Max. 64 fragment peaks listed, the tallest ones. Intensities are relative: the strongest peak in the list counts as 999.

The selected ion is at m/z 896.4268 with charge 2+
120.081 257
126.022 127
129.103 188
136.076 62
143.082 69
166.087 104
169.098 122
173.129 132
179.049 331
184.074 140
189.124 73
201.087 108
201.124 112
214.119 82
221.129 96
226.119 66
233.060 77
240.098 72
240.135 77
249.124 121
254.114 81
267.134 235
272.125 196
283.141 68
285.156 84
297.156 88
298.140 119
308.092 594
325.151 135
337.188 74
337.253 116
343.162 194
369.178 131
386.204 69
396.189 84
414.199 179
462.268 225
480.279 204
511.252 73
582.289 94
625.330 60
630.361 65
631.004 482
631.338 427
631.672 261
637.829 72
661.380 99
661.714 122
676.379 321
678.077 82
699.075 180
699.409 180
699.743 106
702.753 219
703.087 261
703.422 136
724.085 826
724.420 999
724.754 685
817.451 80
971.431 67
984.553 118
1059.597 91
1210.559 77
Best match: EAAAAPAPAAGPGQMSFTF - 0.98
Molecular formula: C80H118N20O25S
Calculated monoisotopic mass: 1790.8298 Da
Matched intensity: 18%
Backbone bonds with an ion: 9 of 18
Taxon: Mus musculus
Observed mass: 1790.839 Da
Fragment ions: {"F immonium": 120.08, "y1": 166.09, "b2": 201.09, "y2-H2O": 249.12, "b3-H2O": 254.11, "y2": 267.13, "b3": 272.13, "b4-H2O": 325.15, "b4": 343.16, "a5": 386.20, "b5-H2O": 396.19, "b5": 414.20, "b6": 511.25, "b7": 582.29, "y9": 971.43, "y12": 1210.56}

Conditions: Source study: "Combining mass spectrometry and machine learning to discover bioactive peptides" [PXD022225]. Biological source: Mus musculus. Peptidome map of seven metabolically active mouse tissues (liver, muscle, ileum, brain, pancreas, epididymal and subcutaneous fat) from four diabetes-research mouse groups: leptin receptor-deficient db/db versus db/+ on C57BL/KS, and C57BL/6J on low-fat versus high-fat diet, with 12 animals per group. The data were used to train a machine learning model that ranks candidate bioactive peptides, some of which were then tested for function. There was no protease digestion in this experiment. Method used for fragmentation: HCD.